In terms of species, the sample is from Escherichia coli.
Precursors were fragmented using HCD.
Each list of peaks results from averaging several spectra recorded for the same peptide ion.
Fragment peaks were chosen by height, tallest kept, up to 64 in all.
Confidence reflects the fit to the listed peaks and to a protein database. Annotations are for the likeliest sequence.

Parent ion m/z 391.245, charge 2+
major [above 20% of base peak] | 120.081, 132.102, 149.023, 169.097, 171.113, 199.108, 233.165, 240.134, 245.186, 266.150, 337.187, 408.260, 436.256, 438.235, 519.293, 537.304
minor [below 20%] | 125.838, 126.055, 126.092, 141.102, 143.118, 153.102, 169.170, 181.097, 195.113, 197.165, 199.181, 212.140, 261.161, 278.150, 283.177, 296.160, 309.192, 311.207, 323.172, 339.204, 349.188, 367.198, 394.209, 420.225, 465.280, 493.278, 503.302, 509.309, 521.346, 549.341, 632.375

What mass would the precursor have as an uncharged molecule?
The m/z less the proton mass (1.00728), all multiplied by 2, is 780.475 Da.

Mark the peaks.
mz,ion
132.102,y1
141.102,a2
169.097,b2
245.186,y2
266.150,b3
278.150,int PPT-H2O
296.160,int PPT
339.204,a4
349.188,b4-H2O
367.198,b4
420.225,b5-H2O
438.235,b5
509.309,a6
519.293,b6-H2O
537.304,b6
632.375,b7-H2O

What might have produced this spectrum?
1. APPTAVLL | 99%

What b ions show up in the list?
b2, b3, b4, b5 and b6.

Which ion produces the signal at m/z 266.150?
For m/z 266.150, the assignment is b3: the first 3 residues (APP), charge 1+.

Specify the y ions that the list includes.
y1 and y2.